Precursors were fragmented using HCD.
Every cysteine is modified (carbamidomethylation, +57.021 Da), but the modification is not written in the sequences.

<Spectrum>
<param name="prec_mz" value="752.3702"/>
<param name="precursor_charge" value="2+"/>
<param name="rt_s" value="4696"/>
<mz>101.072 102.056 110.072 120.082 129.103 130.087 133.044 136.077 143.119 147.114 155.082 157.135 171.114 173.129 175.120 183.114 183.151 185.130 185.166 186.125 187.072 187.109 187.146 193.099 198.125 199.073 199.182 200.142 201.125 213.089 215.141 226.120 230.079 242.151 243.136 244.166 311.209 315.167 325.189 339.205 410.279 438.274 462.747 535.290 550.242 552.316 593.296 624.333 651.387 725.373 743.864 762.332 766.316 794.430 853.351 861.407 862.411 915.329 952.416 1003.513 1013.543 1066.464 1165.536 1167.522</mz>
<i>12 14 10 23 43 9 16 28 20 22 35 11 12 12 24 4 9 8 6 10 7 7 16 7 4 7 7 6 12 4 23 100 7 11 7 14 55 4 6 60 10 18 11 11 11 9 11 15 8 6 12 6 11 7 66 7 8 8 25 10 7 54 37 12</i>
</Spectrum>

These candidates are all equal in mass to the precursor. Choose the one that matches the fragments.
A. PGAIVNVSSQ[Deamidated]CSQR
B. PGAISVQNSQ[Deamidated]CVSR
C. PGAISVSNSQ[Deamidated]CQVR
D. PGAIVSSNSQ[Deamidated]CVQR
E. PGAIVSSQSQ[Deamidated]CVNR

A fits best.

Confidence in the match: probable, 90%
Alternatives: PGAIVNVSSQCSQ[Deamidated]R (outside chance, 10%)
Labelled peaks for the leading candidate: 175.12 = y(1)+ +R; 550.24 = y(4)+ +CSQ; 766.32 = y(6)+ +SQ[Deamidated]; 853.35 = y(7)+ +S; 952.42 = y(8)+ +V; 1066.46 = y(9)+ +N; 1165.54 = y(10)+ +V; 155.08 = b(2)+ +PG; 226.12 = b(3)+ +A; 339.21 = b(4)+ +I; 438.27 = b(5)+ +V; 552.32 = b(6)+ +N; 651.39 = b(7)+ +V; 535.29 = b(6)-NH3+; 198.13 = a(3)+; 311.21 = a(4)+; 410.28 = a(5)+; 157.14 = internal-AI-CO; 185.13 = internal-AI; 187.11 = internal-VS; 242.15 = internal-GAI; 101.07 = imm(Q); 133.04 = imm(C(cam))